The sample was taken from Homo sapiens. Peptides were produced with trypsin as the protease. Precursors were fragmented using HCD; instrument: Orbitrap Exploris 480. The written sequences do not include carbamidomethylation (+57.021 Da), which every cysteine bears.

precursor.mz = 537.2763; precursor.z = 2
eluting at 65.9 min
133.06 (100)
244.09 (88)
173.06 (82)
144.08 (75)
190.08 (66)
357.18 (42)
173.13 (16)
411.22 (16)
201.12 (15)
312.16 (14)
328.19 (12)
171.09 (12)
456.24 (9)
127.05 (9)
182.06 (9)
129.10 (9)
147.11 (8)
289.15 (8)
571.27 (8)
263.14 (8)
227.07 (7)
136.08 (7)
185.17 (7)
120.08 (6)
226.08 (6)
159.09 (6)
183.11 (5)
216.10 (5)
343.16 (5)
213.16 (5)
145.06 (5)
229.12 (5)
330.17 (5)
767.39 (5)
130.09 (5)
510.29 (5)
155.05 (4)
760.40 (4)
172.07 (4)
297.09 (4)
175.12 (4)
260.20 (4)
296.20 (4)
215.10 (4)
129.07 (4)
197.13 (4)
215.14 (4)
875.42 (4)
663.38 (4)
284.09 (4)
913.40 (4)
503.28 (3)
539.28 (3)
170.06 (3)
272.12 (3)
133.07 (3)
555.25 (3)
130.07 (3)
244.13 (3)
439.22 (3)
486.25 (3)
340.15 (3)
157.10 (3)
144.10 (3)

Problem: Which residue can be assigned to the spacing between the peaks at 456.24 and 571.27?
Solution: Taking the difference yields 115.03, in agreement with aspartate (D), residue mass 115.03.

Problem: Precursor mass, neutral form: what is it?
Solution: The m/z less the proton mass (1.00728), all multiplied by 2, is 1072.538 Da.

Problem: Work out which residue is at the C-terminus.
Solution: N, that is, asparagine.

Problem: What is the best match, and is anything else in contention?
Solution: DQIVDLTVGN [99%]

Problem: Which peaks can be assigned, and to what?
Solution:
- int VG-CO, 129.10
- y1, 133.06
- int VG, 157.10
- y2-H2O, 172.07
- y2-NH3, 173.06
- int TV-CO, 173.13
- int TV-H2O, 183.11
- int IV-CO, 185.17
- y2, 190.08
- int LT-H2O, 197.13
- int TV, 201.12
- int IV, 213.16
- int VD, 215.10
- int LT, 215.14
- a2, 216.10
- b2-H2O, 226.08
- b2-NH3, 227.07
- int DL, 229.12
- b2, 244.09
- y3-NH3, 272.12
- y3, 289.15
- int DLT-H2O, 312.16
- int IVD, 328.19
- int DLT, 330.17
- b3-NH3, 340.15
- b3, 357.18
- b4-NH3, 439.22
- b4, 456.24
- y5-NH3, 486.25
- y5, 503.28
- b5, 571.27
- b7-H2O, 767.39

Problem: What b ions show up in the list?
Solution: b2, b3, b4 and b5.

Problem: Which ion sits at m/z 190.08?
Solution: The peak at m/z 190.08 is y2: the last 2 residues (GN), charge 1+.